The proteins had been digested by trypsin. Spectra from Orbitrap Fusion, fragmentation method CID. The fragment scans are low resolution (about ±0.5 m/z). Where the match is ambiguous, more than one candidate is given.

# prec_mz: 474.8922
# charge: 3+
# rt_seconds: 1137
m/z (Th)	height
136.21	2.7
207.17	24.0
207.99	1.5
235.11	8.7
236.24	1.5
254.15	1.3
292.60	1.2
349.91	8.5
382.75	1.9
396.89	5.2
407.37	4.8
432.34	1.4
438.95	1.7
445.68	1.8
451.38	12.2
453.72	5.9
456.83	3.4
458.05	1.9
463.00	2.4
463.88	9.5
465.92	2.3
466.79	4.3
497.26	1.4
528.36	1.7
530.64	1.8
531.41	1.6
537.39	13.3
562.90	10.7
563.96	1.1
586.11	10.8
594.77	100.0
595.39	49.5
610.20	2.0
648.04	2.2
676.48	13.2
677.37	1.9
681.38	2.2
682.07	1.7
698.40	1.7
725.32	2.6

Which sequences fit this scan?
AYDM(+15.99)IDNHGSRK
Probability: 0.99

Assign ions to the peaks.
* 136.21 = immonium Y
* 207.17 = a2
* 235.11 = b2
* 349.91 = y6++
* 396.89 = y10+++
* 407.37 = y7++
* 451.38 = y11+++
* 463.88 = y8++
* 537.39 = y9++
* 586.11 = y10-H2O++ or y10-NH3++
* 594.77 = y10++
* 676.48 = y11++
* 681.38 = y6-NH3
* 725.32 = b6